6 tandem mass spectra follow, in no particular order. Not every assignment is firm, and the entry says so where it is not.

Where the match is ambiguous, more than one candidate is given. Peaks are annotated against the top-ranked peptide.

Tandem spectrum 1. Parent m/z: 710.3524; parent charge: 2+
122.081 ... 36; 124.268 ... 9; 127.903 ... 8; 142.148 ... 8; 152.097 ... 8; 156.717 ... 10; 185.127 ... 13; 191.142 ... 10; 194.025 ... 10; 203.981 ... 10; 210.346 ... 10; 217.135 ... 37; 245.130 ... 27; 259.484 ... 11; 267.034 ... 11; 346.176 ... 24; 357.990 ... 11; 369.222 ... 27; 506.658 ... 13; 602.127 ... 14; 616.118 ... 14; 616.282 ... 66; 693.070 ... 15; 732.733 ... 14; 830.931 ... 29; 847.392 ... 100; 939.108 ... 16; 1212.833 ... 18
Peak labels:
847.392 y7
245.130 b2
346.176 b3
217.135 a2
Top hit: MLTVQPDLM(ox)NNK, 90%

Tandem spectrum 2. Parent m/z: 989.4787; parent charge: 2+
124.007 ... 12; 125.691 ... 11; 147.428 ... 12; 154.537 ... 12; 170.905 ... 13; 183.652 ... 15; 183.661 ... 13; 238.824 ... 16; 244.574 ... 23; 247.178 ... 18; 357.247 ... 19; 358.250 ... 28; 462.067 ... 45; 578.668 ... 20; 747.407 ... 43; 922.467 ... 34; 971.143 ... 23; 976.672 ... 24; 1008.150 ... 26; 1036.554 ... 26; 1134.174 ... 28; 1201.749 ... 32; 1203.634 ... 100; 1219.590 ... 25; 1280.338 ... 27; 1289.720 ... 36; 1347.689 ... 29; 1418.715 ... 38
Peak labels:
922.467 y8
1203.634 y11
1347.689 y13
1418.715 y14
Top hit: DDESLAGSPALPSYMVPTK, 60%; else something unlisted, 40%

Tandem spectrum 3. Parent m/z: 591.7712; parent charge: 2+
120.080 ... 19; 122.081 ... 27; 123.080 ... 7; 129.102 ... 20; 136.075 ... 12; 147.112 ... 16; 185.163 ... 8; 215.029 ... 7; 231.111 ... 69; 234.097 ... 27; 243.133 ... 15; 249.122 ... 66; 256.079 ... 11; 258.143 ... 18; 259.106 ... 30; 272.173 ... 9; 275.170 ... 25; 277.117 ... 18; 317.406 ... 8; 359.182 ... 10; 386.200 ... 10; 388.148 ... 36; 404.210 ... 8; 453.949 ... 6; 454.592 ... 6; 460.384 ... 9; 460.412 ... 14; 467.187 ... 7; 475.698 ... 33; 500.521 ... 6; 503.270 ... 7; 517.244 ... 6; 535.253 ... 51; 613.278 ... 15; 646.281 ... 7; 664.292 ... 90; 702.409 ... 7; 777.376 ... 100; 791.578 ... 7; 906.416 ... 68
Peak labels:
147.112 y1
275.170 y2
404.210 y3
535.253 y4
664.292 y5
777.376 y6
906.416 y7
277.117 b2
129.102 y1-H2O
258.143 y2-NH3
386.200 y3-H2O
517.244 y4-H2O
646.281 y5-H2O
259.106 b2-H2O
388.148 b3-H2O
249.122 a2
243.133 int EL
120.080 F immonium
Top hit: EFELEMEQK, 99%

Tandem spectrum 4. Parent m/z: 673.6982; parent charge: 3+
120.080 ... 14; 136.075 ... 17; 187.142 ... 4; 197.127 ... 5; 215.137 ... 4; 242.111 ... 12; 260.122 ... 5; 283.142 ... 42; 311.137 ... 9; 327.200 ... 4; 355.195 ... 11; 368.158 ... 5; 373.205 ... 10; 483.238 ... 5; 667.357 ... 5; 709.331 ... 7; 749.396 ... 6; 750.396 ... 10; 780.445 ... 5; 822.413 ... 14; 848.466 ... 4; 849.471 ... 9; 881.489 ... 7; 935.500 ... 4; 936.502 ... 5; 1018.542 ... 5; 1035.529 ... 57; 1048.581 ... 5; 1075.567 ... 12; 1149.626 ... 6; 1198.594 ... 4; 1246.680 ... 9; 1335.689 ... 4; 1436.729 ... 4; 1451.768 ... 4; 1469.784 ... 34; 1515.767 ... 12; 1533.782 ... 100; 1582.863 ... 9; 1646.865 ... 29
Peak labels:
483.238 y4
667.357 y6
780.445 y7
881.489 y8
1018.542 y9
1075.567 y10
1335.689 y12
1436.729 y13
1533.782 y14
1646.865 y15
260.122 b3
373.205 b4
1469.784 y14-CH4SO
1515.767 y14-H2O
1582.863 y15-CH4SO
242.111 b3-H2O
355.195 b4-H2O
187.142 int TI-CO
197.127 int TI-H2O
215.137 int TI
Top hit: ASTIIPTM(ox)IGHTIAIHNGR, 99%

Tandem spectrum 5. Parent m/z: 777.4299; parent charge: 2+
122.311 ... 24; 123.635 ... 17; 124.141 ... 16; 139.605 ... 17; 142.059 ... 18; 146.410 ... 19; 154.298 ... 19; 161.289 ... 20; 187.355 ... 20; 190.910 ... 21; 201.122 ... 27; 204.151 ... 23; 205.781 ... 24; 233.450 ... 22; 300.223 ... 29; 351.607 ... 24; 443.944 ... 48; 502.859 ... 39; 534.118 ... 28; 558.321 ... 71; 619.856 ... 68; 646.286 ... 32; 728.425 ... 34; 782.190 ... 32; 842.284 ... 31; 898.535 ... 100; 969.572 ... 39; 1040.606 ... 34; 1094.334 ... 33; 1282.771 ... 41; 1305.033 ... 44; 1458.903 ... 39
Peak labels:
558.321 y6
728.425 y8
898.535 y10
969.572 y11
1040.606 y12
619.856 y14^2
201.122 a2
Top hit: DISPTAAGLGLPVTGGK, 90%

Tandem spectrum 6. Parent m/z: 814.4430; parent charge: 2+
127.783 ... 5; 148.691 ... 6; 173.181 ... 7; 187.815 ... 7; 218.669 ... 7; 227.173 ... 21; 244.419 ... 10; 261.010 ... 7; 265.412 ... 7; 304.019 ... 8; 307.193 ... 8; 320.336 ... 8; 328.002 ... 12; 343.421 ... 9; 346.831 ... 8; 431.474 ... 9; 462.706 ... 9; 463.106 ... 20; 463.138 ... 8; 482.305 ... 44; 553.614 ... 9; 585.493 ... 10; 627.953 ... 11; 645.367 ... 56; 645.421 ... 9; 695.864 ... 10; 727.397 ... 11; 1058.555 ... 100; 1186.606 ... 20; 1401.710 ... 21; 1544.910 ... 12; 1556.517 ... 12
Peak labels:
482.305 y4
645.367 y5
1058.555 y10
1186.606 y11
1401.710 y13
227.173 b2
Top hit: ILSQQGGEAVYPLPR, 90%

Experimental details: Species: Arabidopsis thaliana. Digestion was done with trypsin. The peptides were measured on Q Exactive. The software merged each recognised isotope cluster into one peak at charge 1.